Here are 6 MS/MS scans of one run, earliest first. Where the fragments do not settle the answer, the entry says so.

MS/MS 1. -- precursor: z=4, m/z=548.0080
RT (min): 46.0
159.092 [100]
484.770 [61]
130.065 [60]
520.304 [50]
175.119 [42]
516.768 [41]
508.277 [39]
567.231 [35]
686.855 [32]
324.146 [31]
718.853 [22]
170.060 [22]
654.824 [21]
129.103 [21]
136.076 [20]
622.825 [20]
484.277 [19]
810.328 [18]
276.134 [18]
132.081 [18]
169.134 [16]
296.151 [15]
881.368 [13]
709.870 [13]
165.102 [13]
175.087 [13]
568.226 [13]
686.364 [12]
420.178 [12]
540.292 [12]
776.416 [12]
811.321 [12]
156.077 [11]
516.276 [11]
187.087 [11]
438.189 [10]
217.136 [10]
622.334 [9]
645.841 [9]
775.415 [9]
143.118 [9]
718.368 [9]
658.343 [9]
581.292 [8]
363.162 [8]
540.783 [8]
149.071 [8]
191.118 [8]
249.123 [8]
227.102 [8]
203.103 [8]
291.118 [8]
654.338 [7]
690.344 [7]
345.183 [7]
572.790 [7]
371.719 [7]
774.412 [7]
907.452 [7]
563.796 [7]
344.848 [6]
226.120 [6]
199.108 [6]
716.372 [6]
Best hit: HWNEWGAFQ[Deamidated]PQM[Oxidation]Q[Deamidated]SLRR [tentative, 50%] / HWNEWGAFQ[Deamidated]PQ[Deamidated]M[Oxidation]QSLRR [tentative, 45%] / HWNEWGAFQ[Deamidated]P[Oxidation]QMQ[Deamidated]SLRR [doubtful, 5%]
The fragments leave the site open.
Protein: Beta-crystallin B1 (CRYBB1, P53674); Position in protein: 215-231; Neutral mass: 2188.003 Da
Peak annotations (best match): immonium W (159.092), y8-CH4SO++ (484.770), y1 (175.119), y8++ (516.768), b4 (567.231), y12-CH4SO++ (686.855), b2 (324.146), y12++ (718.853), y10++ (654.824), y10-CH4SO++ (622.825), b6 (810.328), internal GAF (276.134), a2 (296.151), b7 (881.368), b3-H2O (420.178), b3 (438.189), y11-CH4SO++ (658.343), y9++ (581.292), y11++ (690.344), y8+++ M+1 (345.183), y8+++ (344.848)

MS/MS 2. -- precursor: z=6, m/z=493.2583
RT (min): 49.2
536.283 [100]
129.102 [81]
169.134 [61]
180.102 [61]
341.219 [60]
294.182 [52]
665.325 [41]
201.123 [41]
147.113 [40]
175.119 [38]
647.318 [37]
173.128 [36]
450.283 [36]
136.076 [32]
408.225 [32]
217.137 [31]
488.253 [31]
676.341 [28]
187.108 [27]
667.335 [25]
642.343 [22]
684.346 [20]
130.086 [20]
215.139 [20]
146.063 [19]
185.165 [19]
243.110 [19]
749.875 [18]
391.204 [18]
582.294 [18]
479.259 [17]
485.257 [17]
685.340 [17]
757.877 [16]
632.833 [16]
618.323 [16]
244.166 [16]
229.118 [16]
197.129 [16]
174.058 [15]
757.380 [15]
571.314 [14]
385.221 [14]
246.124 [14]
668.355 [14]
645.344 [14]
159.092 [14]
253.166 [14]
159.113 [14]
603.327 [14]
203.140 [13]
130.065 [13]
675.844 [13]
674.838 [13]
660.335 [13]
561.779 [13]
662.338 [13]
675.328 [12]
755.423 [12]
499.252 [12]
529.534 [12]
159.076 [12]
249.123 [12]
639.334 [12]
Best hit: LMSFRPIKM[Oxidation]DAQEHKISLFEGANFK at M+1 [tentative, 50%] / LM[Oxidation]SFRPIKMDAQEHKISLFEGANFK at M+1 [doubtful, 25%] / LMSFRP[Oxidation]IKMDAQEHKISLFEGANFK at M+1 [doubtful, 5%]
The fragments leave the site open.
Protein: Beta-crystallin B1 (CRYBB1, P53674); Position in protein: 136-160; Neutral mass: 2953.506 Da (M+1 peak)
Peak annotations (best match): y5 (536.283), y1-H2O (129.102), y2 (294.182), y6 (665.325), y1 (147.113), y6-H2O (647.318), y3 (408.225), a2 (217.137), y1-NH3 (130.086), internal GAN (243.110), y4 (479.259), b10++ (618.323)

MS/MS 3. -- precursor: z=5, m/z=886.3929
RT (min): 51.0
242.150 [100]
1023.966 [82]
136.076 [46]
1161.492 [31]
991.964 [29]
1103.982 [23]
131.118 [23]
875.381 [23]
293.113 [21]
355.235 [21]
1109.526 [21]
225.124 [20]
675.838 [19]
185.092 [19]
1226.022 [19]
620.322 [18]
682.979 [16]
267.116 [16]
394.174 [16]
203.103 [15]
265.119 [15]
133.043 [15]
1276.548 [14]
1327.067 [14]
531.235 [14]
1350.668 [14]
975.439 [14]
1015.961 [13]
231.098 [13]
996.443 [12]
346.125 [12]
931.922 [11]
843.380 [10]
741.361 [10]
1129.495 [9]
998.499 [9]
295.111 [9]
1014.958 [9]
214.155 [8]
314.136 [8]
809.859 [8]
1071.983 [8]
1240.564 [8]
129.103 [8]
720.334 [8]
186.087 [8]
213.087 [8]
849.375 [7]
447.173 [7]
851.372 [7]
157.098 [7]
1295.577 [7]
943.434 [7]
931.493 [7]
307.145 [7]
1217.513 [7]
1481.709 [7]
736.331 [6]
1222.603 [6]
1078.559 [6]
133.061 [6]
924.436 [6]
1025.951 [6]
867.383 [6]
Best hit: IQIFEKGDFSGQMYETTEDC[Carbamidomethyl]PSIMEQ[Deamidated]FHM[Oxidation]REIHSC[Carbamidomethyl]K at M+2 [fairly confident, 90%]
Backbone bonds with an ion: 20 of 35; Protein: Gamma-crystallin S (CRYGS, P22914); Position in protein: 96-131; Neutral mass: 4426.928 Da (M+2 peak); Residues whose order the peaks leave open: I1-Q2, F4-D8, S10-G11, Y14-E15, E25-I32, C35-K36
Peak annotations: b2 (242.150), y16++ (1023.966), immonium Y (136.076), y18++ (1161.492), y16-CH4SO++ (991.964), y17++ (1103.982), y13++ (875.381), internal YE (293.113), b3 (355.235), b2-NH3 (225.124), b12++ (675.838), internal PS (185.092), y19++ (1226.022), y16+++ (682.979), internal MY-CO (267.116), y3 (394.174), internal TT (203.103), internal YE-CO (265.119), immonium C(cam) (133.043), y20++ (1276.548), y21++ (1327.067), y4 (531.235), b12 (1350.668), y15++ (975.439), internal ET (231.098), internal TED (346.125), y14++ (931.922), y13-CH4SO++ (843.380), b13++ (741.361), y18-CH4SO++ (1129.495), internal MY (295.111), y16-H2O++ (1014.958), a2 (214.155), y12++ (809.859), y17-CH4SO++ (1071.983), y1-H2O (129.103), internal GQ (186.087), internal ET-H2O (213.087), internal TTED (447.173), y20+++ (851.372), internal PS-CO (157.098), y15-CH4SO++ (943.434), b8 (931.493), y2 (307.145), y19-NH3++ (1217.513), b13 (1481.709), y17+++ (736.331), b11 (1222.603), b9 (1078.559)

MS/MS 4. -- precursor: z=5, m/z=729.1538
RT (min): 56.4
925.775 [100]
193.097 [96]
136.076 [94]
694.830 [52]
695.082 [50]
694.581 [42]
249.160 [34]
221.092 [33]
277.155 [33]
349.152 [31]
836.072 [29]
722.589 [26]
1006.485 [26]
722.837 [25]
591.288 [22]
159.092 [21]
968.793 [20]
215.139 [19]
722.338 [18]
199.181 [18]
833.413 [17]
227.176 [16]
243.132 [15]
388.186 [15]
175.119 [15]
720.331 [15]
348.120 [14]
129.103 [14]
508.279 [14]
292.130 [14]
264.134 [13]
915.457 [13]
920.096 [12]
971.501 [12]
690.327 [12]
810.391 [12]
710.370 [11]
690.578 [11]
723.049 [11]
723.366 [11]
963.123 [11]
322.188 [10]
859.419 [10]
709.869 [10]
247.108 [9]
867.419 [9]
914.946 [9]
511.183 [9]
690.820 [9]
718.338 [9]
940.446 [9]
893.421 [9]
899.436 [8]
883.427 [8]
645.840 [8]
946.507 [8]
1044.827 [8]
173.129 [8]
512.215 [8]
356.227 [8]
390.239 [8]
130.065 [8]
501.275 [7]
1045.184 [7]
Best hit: GYQYLLEPGDFRHWNEW[Dioxidation]GAFQPQMQSLRR [fairly confident, 85%]
Precursor mass error: +7.3 ppm; Backbone bonds with an ion: 14 of 28; Protein: Beta-crystallin B1 (CRYBB1, P53674); Position in protein: 203-231; Neutral mass: 3640.733 Da; Residues whose order the peaks leave open: G1-Y2, G9-D10, F11-W14, E16-W17, G18-A19, F20-Q21, P22-R28
Peak annotations: y22+++ (925.775), a2 (193.097), immonium Y (136.076), internal YL-CO (249.160), b2 (221.092), internal YL (277.155), b3 (349.152), y19+++ (836.072), y24+++ (1006.485), immonium W (159.092), y23+++ (968.793), internal LE-CO (215.139), internal LL-CO (199.181), internal LL (227.176), internal LE (243.132), y1 (175.119), internal EW[Dioxidation] (348.120), y8++ (508.279), internal YQ (292.130), internal YQ-CO (264.134), y13-NH3++ (810.391), y12++ M+1 (710.370), y12++ (709.869), b7 (867.419), y15++ (940.446), y21+++ (893.421), y14++ (883.427), y10++ (645.840), b4 (512.215), internal YLL (390.239)

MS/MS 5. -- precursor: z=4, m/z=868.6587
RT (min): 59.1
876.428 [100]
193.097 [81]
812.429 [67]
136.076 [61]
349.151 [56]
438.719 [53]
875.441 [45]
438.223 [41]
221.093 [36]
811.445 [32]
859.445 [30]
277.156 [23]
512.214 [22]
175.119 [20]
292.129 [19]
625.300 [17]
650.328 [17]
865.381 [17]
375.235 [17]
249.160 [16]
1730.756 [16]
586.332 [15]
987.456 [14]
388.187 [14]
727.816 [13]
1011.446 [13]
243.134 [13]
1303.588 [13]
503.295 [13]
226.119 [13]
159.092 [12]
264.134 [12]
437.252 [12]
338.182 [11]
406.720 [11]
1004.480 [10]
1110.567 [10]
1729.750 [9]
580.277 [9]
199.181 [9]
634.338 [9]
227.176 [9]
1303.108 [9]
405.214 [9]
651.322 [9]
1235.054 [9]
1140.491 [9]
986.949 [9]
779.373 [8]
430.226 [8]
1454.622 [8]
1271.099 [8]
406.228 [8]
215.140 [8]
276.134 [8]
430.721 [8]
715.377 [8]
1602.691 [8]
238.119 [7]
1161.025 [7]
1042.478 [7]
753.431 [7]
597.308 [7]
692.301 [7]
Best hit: GYQYLLEPGDFRHWN[Deamidated]EWGAFQPQ[Deamidated]M[Oxidation]QSLR [tentative, 60%] / GYQYLLEPGDFRHWNEWGAFQPQ[Deamidated]M[Oxidation]QSLR at M+1 [doubtful, 10%] / GYQYLLEPGDFR[Deamidated]HWNEWGAFQPQ[Deamidated]M[Oxidation]QSLR [doubtful, 5%]
Neutral mass: 3470.606 Da
Peak annotations (best match): y7 (876.428), a2 (193.097), y7-CH4SO (812.429), immonium Y (136.076), b3 (349.151), y7++ (438.719), b2 (221.093), internal YL (277.156), b4 (512.214), y1 (175.119), internal YQ (292.129), b5 (625.300), y5 (650.328), y3 (375.235), internal YL-CO (249.160), y5-CH4SO (586.332), y24+++ (987.456), internal LE (243.134), y4 (503.295), internal QP (226.119), immonium W (159.092), internal YQ-CO (264.134), y7-CH4SO++ (406.720), y8 (1004.480), internal LL-CO (199.181), internal LL (227.176), internal QYL (405.214), y6 (779.373), internal LE-CO (215.140), internal FQ (276.134), y6-CH4SO (715.377), b19++ (1161.025), a5 (597.308)

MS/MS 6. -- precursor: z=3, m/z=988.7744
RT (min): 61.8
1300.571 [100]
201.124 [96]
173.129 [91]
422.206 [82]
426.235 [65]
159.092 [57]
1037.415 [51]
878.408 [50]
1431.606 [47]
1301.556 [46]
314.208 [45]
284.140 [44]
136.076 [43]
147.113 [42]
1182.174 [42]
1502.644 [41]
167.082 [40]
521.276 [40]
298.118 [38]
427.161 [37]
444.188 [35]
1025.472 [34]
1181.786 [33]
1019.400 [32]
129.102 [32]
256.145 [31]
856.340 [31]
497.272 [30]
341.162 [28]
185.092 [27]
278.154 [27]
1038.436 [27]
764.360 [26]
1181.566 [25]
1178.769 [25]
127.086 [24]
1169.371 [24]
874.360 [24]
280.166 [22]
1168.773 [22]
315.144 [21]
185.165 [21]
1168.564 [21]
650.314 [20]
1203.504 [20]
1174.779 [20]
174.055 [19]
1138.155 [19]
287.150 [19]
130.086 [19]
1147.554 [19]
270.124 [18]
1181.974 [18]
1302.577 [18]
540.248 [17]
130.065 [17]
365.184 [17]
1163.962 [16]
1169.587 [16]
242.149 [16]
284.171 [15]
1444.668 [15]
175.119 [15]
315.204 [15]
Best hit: QWEISDDYPSLQAMGW[Dioxidation]FNNEVGSMK [fairly confident, 90%]
Precursor mass error: +9.2 ppm; Backbone bonds with an ion: 16 of 24; Protein: Beta-crystallin A3 (CRYBA1, P05813); Position in protein: 138-162; Neutral mass: 2963.301 Da; Residues whose order the peaks leave open: Q1-W2, I4-D7, P9-Q12, G15-W16
Peak annotations: y11 (1300.571), internal IS (201.124), internal IS-CO (173.129), y4 (422.206), internal PSLQ (426.235), immonium W (159.092), b8 (1037.415), y8 (878.408), y12 (1431.606), immonium Y (136.076), y1 (147.113), y13 (1502.644), internal PS-H2O (167.082), y5 (521.276), b2-NH3 (298.118), b3-NH3 (427.161), b3 (444.188), y9 (1025.472), b8-H2O (1019.400), y1-H2O (129.102), b7-H2O (856.340), internal PSLQA (497.272), internal PS (185.092), y2 (278.154), y7 (764.360), b7 (874.360), b2 (315.144), y6 (650.314), b10-H2O (1203.504), a2 (287.150), y1-NH3 (130.086), b4-NH3 (540.248), y3 (365.184), internal LQ (242.149)

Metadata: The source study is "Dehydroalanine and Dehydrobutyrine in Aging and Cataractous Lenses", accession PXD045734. organism=Homo sapiens. Conditions of this sample: material: lens fiber cells; extract: urea-soluble fraction; lens region: inner nucleus. The peptides come from proteins digested with trypsin. Spectra were recorded on Q Exactive using HCD fragmentation.